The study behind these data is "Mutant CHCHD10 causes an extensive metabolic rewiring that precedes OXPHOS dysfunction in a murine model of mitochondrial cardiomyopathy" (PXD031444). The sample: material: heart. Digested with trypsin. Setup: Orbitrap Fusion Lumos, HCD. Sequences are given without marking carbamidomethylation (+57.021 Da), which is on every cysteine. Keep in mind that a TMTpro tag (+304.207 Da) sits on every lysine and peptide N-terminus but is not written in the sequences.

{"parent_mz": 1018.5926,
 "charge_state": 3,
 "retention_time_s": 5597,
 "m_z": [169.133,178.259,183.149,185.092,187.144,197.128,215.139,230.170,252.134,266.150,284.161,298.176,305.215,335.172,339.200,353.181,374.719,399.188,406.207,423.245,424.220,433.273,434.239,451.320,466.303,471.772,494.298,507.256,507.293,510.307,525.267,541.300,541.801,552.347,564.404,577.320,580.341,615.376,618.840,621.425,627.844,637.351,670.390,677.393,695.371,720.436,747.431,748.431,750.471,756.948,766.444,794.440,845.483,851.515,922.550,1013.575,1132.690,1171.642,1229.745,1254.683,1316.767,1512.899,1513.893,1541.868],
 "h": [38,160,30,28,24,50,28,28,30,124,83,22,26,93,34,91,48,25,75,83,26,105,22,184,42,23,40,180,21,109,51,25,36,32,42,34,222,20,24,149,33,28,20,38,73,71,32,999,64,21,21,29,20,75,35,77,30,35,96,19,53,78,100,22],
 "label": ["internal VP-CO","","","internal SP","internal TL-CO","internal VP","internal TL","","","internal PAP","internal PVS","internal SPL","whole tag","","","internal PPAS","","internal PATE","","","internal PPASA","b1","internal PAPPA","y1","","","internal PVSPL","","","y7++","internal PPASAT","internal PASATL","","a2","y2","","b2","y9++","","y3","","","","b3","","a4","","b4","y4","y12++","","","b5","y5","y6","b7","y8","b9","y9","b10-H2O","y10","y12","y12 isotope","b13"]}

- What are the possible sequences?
  QFPAPPASATLGVPVSPLPATEGLK [99%]

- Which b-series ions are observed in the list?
  b1, b2, b3, b4, b5, b7, b9 and b13.